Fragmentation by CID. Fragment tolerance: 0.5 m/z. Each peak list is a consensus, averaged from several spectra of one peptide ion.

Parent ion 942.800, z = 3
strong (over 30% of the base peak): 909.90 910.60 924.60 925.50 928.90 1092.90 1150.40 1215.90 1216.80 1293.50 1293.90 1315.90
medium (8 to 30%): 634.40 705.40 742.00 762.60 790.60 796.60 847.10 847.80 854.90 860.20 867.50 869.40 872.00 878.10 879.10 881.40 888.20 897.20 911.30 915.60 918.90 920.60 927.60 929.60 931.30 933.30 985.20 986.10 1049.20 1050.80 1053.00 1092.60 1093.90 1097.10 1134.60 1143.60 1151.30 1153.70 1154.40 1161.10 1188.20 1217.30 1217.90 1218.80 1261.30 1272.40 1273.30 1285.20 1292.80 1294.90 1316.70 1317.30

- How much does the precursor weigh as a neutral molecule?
  2825.378 Da [(m/z − 1.00728) × 3].

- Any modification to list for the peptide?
  No.

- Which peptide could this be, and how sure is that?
  - VPSLMDSQLYLGFEYYSAIQSMRK	99%

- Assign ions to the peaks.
  y23 3+ = 909.90, y19 2+ = 1150.40, y20 2+ = 1215.90, y22 2+ = 1315.90, y18 2+ = 1092.90, y15 2+ = 928.90, y16 2+ = 985.20, y14 2+ = 847.10, y13 2+ = 790.60, y8 = 920.60, y17 2+ = 1049.20, b20 2+ = 1153.70, y21 2+ = 1272.40, b10 = 1134.60